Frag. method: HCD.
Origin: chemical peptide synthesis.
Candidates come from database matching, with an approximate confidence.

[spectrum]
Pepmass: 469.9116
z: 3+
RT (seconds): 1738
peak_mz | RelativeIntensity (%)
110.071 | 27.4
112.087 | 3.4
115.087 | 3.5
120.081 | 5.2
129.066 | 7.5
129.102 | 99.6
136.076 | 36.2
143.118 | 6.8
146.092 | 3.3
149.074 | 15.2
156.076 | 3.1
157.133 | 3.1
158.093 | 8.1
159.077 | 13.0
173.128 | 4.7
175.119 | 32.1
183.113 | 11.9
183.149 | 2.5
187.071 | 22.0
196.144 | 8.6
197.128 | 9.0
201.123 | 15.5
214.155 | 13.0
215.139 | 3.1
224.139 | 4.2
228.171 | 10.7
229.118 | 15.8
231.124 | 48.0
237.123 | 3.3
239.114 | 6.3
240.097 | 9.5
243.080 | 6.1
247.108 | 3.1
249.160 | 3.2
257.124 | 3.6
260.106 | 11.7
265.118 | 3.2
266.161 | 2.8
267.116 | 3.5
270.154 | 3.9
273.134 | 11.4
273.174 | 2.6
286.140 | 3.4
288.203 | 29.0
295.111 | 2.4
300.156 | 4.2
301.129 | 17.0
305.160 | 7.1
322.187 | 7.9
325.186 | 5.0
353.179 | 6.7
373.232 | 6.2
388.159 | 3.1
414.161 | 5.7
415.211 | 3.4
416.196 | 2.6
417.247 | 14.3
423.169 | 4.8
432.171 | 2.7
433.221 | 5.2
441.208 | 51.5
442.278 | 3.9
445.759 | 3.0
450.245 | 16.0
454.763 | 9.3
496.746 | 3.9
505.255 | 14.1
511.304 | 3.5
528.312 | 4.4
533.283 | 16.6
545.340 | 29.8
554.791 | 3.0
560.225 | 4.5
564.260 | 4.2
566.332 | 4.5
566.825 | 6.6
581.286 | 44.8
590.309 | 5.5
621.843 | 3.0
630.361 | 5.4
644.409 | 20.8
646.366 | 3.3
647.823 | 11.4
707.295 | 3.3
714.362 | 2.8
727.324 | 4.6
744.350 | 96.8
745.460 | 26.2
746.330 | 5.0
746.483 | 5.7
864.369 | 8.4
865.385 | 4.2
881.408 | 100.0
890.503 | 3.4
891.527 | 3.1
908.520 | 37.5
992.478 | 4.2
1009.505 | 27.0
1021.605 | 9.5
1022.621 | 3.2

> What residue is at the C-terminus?
The residue is arginine (R).

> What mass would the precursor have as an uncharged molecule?
Take the m/z, subtract 1.00728, multiply what remains by 3, and you get 1406.713 Da.

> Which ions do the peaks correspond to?
110.071,immonium H
112.087,immonium R-17
120.081,immonium F
136.076,immonium Y
158.093,y1-17
159.077,internal DA-28
175.119,y1
187.071,internal DA
201.123,a2
228.171,internal VK
229.118,b2
260.106,internal MQ
266.161,internal KH
267.116,internal YM-28
273.134,internal HY-28
286.140,internal DAV
295.111,internal YM
300.156,b3
301.129,internal HY
305.160,y2-17
322.187,y2
423.169,internal YMQ
432.171,internal HYM
433.221,y3-17
441.208,y6^2
450.245,y3
496.746,y7-17^2
505.255,y7^2
554.791,y8^2
560.225,internal HYMQ
564.260,y4-17
581.286,y4
590.309,y9^2
646.366,b6-18
647.823,y10^2
727.324,y5-17
744.350,y5
881.408,y6
992.478,y7-17
1009.505,y7

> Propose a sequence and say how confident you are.
IDAVKHYMQFR, 99%

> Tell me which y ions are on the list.
y1, y2, y3, y4, y5, y6, y7, y8, y9 and y10.

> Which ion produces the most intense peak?
That peak, m/z 881.408, is y6: the last 6 residues (HYMQFR), charge 1+.

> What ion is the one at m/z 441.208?
What appears at m/z 441.208 is y6^2, namely the last 6 residues (HYMQFR), charge 2+.

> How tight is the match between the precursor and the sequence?
The m/z calculates to 469.9116, so the error is +0.1 ppm.